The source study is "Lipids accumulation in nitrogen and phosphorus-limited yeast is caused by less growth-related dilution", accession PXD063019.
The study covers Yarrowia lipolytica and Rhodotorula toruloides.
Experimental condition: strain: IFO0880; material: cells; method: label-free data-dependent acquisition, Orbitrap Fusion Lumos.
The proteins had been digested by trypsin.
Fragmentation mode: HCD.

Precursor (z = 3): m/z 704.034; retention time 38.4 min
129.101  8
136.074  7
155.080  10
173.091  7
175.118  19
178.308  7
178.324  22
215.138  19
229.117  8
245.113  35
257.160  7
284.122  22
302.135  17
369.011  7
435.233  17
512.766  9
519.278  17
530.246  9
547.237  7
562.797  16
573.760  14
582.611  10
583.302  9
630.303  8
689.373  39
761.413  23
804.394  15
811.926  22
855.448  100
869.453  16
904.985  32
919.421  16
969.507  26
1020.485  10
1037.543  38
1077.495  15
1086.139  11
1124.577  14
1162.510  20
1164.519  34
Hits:
  ATEVSTLGNLSPAPGSTHSRK - 90%
Modifications: none; Theoretical neutral mass: 2109.0814 Da; Intensity explained: 55%; Cleavage: one end was not made by the enzyme
Ions assigned:
129.101  8 <y1-H2O>
136.074  7 <?>
155.080  10 <b2-H2O>
173.091  7 <b2>
175.118  19 <?>
178.308  7 <?>
178.324  22 <?>
215.138  19 <int TL>
229.117  8 <int EV>
245.113  35 <?>
257.160  7 <?>
284.122  22 <b3-H2O>
302.135  17 <b3>
369.011  7 <?>
435.233  17 <y8++>
512.766  9 <?>
519.278  17 <y10++>
530.246  9 <?>
547.237  7 <?>
562.797  16 <y11++>
573.760  14 <?>
582.611  10 <?>
583.302  9 <?>
630.303  8 <?>
689.373  39 <?>
761.413  23 <y15++>
804.394  15 <?>
811.926  22 <y16++>
855.448  100 <y17++>
869.453  16 <y8>
904.985  32 <y18++>
919.421  16 <?>
969.507  26 <y19++>
1020.485  10 <?>
1037.543  38 <y10>
1077.495  15 <?>
1086.139  11 <?>
1124.577  14 <y11>
1162.510  20 <?>
1164.519  34 <?>